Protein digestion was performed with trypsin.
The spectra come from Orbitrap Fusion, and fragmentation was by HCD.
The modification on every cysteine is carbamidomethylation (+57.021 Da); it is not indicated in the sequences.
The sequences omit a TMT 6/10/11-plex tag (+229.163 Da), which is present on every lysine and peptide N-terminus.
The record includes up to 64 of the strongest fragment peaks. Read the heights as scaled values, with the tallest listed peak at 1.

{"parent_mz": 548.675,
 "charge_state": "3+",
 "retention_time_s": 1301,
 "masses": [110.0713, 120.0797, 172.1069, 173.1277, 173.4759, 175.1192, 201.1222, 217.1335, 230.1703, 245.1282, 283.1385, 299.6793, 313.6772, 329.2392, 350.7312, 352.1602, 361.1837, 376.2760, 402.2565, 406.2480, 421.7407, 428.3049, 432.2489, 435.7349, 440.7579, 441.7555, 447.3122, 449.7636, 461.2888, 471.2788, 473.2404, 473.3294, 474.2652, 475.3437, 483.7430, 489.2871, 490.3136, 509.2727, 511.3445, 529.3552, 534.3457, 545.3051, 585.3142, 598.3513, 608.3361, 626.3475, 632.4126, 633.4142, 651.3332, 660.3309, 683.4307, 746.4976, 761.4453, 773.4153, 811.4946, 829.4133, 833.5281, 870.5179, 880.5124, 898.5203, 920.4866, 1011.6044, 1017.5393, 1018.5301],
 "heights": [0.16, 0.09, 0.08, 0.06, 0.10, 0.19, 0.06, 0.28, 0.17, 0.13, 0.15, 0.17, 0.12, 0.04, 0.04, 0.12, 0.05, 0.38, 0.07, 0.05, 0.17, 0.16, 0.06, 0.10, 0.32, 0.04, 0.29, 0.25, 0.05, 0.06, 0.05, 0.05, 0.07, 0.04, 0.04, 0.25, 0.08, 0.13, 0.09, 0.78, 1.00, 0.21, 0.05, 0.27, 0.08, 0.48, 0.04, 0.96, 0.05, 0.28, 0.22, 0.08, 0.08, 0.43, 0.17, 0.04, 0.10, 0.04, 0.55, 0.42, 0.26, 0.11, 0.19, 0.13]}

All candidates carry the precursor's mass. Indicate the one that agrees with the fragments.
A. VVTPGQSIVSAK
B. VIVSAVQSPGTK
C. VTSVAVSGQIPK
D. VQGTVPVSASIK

Candidate A, VVTPGQSIVSAK. In terms of matched b and y ions, the counts are 13 for A, 3 for B, 3 for C and 4 for D.

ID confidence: 99%
Matched peaks: y3 534.35, y4 633.41, b3 529.36, b7-H2O 880.51, b7 898.52, y1 376.28, y2 447.31, b5 683.43, b6 811.49, cleaved tag 230.17, b2 428.30, internal PGQ 283.14, b8 1011.60, y6 833.53, b3-H2O 511.34, y5 746.50, internal VT-CO 173.13, internal VT 201.12, b1 329.24